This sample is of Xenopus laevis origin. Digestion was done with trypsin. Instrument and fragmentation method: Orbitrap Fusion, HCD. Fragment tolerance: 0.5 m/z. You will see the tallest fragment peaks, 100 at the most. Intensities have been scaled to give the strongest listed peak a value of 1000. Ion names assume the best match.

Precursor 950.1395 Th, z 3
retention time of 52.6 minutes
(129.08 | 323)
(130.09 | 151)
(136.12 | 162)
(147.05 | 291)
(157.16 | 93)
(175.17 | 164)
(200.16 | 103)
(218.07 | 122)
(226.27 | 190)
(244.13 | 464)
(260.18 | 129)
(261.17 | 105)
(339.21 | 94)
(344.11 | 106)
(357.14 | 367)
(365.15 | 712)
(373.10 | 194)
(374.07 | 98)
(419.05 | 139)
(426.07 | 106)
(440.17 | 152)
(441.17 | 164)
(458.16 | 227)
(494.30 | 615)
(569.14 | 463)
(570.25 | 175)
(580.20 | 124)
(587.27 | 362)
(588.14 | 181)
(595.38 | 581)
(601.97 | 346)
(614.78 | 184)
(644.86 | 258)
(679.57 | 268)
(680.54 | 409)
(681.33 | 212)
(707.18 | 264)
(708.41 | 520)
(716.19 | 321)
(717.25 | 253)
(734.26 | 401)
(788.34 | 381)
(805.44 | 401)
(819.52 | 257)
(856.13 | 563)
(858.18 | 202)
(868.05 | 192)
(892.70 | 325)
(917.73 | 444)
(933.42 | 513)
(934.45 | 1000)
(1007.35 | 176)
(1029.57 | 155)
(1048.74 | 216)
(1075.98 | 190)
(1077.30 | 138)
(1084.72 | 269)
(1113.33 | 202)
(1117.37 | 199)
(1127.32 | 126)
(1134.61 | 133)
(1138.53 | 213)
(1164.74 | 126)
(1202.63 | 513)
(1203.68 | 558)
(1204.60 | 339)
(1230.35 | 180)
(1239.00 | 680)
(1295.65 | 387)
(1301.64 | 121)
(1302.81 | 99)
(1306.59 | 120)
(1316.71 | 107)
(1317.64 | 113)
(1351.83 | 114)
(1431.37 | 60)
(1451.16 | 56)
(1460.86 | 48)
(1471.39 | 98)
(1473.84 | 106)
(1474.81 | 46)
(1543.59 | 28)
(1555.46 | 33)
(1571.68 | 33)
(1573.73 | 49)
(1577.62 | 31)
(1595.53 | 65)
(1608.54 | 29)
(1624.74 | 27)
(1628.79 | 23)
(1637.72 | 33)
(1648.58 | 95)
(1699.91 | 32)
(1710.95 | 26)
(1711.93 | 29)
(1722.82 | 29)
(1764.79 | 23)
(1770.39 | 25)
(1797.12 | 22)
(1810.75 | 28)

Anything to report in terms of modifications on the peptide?
Nope.

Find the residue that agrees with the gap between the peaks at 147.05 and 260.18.
They sit 113.13 apart, and that matches leucine or isoleucine (L/I) (residue mass 113.08).

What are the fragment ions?
y1-18 at 129.08; y1 at 147.05; b3 at 244.13; y2 at 260.18; b4 or y3 at 373.10; b8(2+) at 441.17; b13-18(2+) at 644.86; y21(3+) at 788.34; y15(2+) at 856.13; b9-18 at 934.45; y19(2+) at 1048.74; y20(2+) at 1113.33; y9 at 1117.37; b11 at 1138.53; y22(2+) or b23(2+) at 1239.00; y11 at 1301.64; y11 M+1 at 1302.81; b13 at 1306.59; b25(2+) at 1351.83; y15 at 1710.95; y15 M+1 at 1711.93

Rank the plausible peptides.
ATAENHEQAADPAIQALESRQEDILK
Assignment confidence: very strong, 99%

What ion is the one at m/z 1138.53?
The identity of the m/z 1138.53 peak is b11: the first 11 residues (ATAENHEQAAD), charge 1+.